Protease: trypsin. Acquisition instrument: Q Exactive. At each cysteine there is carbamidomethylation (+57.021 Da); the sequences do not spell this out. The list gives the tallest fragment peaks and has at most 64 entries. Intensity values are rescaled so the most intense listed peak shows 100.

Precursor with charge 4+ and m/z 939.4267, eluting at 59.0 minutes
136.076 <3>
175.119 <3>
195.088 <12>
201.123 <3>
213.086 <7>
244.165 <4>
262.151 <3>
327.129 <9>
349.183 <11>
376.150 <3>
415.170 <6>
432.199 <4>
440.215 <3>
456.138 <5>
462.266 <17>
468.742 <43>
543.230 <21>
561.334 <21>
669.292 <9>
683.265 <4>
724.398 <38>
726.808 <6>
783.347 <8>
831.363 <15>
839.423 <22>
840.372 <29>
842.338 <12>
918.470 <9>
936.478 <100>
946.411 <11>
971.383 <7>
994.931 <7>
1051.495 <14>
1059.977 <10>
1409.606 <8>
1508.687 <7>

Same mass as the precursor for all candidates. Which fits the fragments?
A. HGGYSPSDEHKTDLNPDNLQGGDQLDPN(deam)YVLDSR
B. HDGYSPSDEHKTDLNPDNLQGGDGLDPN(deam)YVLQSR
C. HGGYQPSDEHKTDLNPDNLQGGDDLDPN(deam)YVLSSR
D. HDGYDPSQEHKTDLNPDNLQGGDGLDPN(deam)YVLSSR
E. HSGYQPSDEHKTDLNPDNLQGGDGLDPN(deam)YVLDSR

C.

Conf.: almost certain, 99%
Identified fragments: Y immonium = 136.076 | y1 = 175.119 | b2 = 195.088 | int(LS) = 201.123 | int(PD) = 213.086 | y2 = 262.151 | int(NPD) = 327.129 | y3 = 349.183 | int(PN(deam)Y) = 376.150 | b4 = 415.170 | int(DLNP) = 440.215 | y4 = 462.266 | y8²⁺ = 468.742 | b5 = 543.230 | y5 = 561.334 | b12²⁺ = 669.292 | y6 = 724.398 | b13²⁺ = 726.808 | b14²⁺ = 783.347 | b15-H2O²⁺ = 831.363 | y7 = 839.423 | b15²⁺ = 840.372 | b8 = 842.338 | y8-H2O = 918.470 | y8 = 936.478 | b17²⁺ = 946.411 | b9 = 971.383 | y9 = 1051.495 | b19²⁺ = 1059.977 | y14 = 1508.687